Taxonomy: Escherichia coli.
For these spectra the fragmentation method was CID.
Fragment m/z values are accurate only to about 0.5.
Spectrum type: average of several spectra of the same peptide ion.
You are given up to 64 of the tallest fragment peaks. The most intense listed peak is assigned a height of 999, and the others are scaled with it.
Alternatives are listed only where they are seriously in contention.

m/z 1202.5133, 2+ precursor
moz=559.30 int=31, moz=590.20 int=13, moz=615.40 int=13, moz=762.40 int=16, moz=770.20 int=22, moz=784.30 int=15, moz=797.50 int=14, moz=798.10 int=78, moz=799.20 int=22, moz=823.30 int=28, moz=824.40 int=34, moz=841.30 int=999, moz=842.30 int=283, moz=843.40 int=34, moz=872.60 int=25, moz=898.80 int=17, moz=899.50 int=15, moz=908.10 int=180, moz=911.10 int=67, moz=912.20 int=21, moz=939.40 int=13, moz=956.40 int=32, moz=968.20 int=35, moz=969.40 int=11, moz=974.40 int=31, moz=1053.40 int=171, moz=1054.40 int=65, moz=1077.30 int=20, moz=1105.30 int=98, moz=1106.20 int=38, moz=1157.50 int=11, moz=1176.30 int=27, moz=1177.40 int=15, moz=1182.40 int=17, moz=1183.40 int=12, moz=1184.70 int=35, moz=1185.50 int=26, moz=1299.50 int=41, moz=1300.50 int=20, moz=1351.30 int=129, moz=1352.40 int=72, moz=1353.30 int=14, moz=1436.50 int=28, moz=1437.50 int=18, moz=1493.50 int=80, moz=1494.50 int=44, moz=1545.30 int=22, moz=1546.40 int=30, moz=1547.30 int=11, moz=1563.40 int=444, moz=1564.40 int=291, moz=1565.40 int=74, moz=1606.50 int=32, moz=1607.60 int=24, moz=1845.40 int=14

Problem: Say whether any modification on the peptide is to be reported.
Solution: Yes, as follows: cyclised carbamidomethylation on C1 and carbamidomethylation on C4.

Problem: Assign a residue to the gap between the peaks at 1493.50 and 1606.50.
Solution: The observed gap, 113.00, agrees with the residue mass of leucine or isoleucine (L/I), 113.08.

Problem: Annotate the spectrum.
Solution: 559.30 (y5) | 784.30 (y7 +PQ) | 841.30 (y8 +G) | 956.40 (y9 +D) | 1053.40 (y10 +P) | 1299.50 (y12 +VF) | 1436.50 (y13 +H) | 1493.50 (y14 +G) | 1606.50 (y15 +L) | 872.60 (y16²⁺ +H) | 908.10 (y17²⁺ +A) | 798.10 (b7) | 911.10 (b8 +L) | 968.20 (b9 +G) | 1105.30 (b10 +H) | 1351.30 (b12 +VF) | 1563.40 (b14 +PD) | 823.30 (y8-H2O) | 824.40 (y8-NH3) | 1545.30 (b14-H2O) | 1546.40 (b14-NH3) | 770.20 (a7) | 1077.30 (a10) | 1176.30 (a11) | 799.20 (b7+i) | 842.30 (y8+i) | 912.20 (b8+i) | 1054.40 (y10+i) | 1106.20 (b10+i) | 1300.50 (y12+i) | 1352.40 (b12+i) | 1437.50 (y13+i) | 1494.50 (y14+i) | 1547.30 (b14-NH3+i) | 1564.40 (b14+i) | 1607.60 (y15+i)

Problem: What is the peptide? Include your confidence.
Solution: C[+39.9949]GNC[+57.0215]DAHLGHVFPDGPQPTGER
Assignment confidence: firm

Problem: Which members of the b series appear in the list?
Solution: b7, b8, b9, b10, b12 and b14.